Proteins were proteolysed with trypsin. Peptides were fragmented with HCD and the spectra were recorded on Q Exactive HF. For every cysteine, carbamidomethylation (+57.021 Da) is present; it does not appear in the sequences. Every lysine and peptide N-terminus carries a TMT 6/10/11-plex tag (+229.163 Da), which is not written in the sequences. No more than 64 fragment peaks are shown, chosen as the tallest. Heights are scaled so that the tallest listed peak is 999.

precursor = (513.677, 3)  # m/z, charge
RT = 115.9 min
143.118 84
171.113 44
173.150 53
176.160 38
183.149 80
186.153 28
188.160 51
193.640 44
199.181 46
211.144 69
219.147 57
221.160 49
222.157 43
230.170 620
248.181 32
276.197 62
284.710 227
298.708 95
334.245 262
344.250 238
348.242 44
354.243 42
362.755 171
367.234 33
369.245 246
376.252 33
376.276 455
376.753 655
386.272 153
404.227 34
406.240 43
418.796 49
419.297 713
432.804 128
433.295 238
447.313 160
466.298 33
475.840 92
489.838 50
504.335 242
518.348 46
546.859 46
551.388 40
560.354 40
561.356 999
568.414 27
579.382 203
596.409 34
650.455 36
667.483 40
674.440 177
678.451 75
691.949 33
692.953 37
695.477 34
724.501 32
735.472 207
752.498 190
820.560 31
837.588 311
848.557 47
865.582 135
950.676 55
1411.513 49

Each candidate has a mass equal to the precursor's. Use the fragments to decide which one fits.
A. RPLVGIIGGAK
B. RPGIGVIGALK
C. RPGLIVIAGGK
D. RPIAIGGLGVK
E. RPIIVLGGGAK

A
Matched b and y ions by option: 18 for A, 3 for B, 8 for C, 6 for D and 11 for E.

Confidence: secure
Fragment annotation: 376.276 y(1), 447.313 y(2), 504.335 y(3), 561.356 y(4), 674.440 y(5), 386.272 b(1), 193.640 b(1)^2, 596.409 b(3), 298.708 b(3)^2, 695.477 b(4), 348.242 b(4)^2, 752.498 b(5), 376.753 b(5)^2, 865.582 b(6), 433.295 b(6)^2, 489.838 b(7)^2, 518.348 b(8)^2, 546.859 b(9)^2, 466.298 b(2)-NH3, 579.382 b(3)-NH3, 678.451 b(4)-NH3, 735.472 b(5)-NH3, 848.557 b(6)-NH3, 568.414 a(3), 667.483 a(4), 724.501 a(5), 837.588 a(6), 143.118 int(GI-CO), 171.113 int(GI), 183.149 int(PL-CO), 211.144 int(PL), 367.234 int(PLVG), 230.170 whole tag